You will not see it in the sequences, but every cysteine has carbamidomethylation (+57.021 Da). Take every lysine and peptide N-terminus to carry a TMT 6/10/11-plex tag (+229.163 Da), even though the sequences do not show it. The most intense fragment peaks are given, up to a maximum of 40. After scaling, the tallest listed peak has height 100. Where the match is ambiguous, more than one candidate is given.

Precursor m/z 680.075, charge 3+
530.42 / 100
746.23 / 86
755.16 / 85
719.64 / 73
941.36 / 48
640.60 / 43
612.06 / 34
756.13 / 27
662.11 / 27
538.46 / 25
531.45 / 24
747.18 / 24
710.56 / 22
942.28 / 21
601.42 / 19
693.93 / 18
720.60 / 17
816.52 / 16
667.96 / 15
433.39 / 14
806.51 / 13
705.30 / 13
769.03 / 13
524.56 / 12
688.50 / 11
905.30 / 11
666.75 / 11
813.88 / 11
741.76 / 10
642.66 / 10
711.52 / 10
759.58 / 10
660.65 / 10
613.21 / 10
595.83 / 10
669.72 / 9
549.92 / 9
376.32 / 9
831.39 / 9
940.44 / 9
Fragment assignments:
- y1 +K, 376.32
- y2 +G, 433.39
- y3 +P, 530.42
- y4 +A, 601.42
- y5 +S, 688.50
- y6 +A, 759.58
- y7 +G, 816.52
- b5^2, 538.46
- b6^2 +F, 612.06
- b7^2 +G, 640.60
- b9^2 +AS, 719.64
- b10^2 +A, 755.16
- b9-H2O^2, 710.56
- b10-H2O^2, 746.23
- y3 iso1, 531.45
First choice: FKMPLFGASAPGK
Confidence: 99%
Also possible: none close
Modified residues: only the fixed ones
Formula: C88[13C]12H159N18[15N]3O21S
Theoretical neutral mass: 2037.2054 Da
Explained intensity: 60%
Bonds covered: 8 of 12
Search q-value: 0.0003
Protein's organism: Homo sapiens

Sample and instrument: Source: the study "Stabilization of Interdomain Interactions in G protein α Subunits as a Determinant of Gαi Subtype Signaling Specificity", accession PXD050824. Sample organism: Homo sapiens. The digestion used trypsin. MS/MS on Orbitrap Fusion, fragmentation by CID. MS2 resolution: low (0.5 m/z tolerance).